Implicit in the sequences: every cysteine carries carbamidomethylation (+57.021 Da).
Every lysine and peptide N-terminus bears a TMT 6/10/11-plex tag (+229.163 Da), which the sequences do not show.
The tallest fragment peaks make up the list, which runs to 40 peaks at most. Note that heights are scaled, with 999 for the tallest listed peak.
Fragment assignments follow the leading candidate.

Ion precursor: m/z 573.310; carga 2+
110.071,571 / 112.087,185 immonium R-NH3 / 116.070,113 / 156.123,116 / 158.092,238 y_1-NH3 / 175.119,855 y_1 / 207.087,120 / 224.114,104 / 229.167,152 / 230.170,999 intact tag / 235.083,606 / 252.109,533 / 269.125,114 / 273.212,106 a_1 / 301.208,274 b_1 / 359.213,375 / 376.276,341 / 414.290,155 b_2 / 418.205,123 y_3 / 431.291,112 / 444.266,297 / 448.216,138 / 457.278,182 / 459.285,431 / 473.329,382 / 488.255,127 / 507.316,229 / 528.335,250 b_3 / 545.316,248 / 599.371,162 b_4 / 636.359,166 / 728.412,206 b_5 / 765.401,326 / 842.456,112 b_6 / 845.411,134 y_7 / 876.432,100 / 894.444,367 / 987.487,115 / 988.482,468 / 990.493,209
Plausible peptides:
* AINAENER (prob. 0.99)
Mods: only the fixed ones
Calculated monoisotopic mass: 1144.6039 Da
Cleavages seen: 7 of 7
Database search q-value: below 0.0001
From protein: Cytoplasmic dynein 2 intermediate chain 1 (DYNC2I1, Q8WVS4)
Residues whose order the peaks leave open: none

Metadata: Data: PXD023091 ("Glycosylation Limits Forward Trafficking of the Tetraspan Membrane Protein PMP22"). Biological source: Homo sapiens. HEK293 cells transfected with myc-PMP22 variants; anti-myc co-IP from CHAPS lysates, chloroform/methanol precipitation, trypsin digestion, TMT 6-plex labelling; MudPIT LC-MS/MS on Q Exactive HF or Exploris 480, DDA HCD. Conditions of this sample: strain: HEK293; material: cell lysate; treatment: anti-myc co-immunoprecipitation (PMP22 bait); extract: anti-myc immunoprecipitate; method: TMT 6-plex, MudPIT LC-MS/MS. Digestion of the proteins employed trypsin. MS/MS fragmentation: HCD.